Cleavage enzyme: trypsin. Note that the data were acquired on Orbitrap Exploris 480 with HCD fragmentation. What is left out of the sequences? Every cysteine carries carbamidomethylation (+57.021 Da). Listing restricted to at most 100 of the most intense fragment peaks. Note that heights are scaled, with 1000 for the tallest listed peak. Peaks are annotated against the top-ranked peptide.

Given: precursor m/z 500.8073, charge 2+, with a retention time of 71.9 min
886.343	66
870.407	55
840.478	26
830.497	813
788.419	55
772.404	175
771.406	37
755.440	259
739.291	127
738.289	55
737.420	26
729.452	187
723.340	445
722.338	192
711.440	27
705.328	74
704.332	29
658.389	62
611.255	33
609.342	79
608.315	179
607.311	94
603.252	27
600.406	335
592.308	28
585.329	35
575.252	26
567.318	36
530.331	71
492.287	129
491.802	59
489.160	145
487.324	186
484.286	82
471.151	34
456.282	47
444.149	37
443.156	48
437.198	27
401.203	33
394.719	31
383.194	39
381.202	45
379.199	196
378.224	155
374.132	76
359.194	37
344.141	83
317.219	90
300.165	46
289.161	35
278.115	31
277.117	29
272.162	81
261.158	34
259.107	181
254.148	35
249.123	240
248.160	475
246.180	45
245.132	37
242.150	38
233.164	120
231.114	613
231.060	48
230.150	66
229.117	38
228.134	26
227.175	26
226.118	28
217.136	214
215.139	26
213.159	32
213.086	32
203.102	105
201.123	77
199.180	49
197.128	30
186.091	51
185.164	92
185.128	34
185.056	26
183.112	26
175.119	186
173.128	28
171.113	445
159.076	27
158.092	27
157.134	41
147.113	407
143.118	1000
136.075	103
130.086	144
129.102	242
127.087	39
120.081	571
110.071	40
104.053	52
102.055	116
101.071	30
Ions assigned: y1 +K 147.113, y2 +V 246.180, y3 +A 317.219, y5 +GL 487.324, y6 +L 600.406, y7 +E 729.452, y8 +T 830.497, b2 +AV 171.113, b3 +T 272.162, b4 +E 401.203, y1-H2O 129.102, y1-NH3 130.086, y7-H2O 711.440, y9-H2O²⁺ 456.282, b3-H2O 254.148, b4-H2O 383.194, b8-H2O 737.420, a2 143.118, precursor-H2O²⁺ 491.802, precursor-NH3²⁺ 492.287, internal GLA 242.150, E immonium 102.055
Best candidate: AVTELGLAVK, almost certain, 99%
Calculated mass: 999.5964 Da; Error: +3.6 ppm; Backbone bonds with an ion: 7 of 9; Measured neutral mass: 999.600 Da; Stretches of unproven order: A1-V2, G6-L7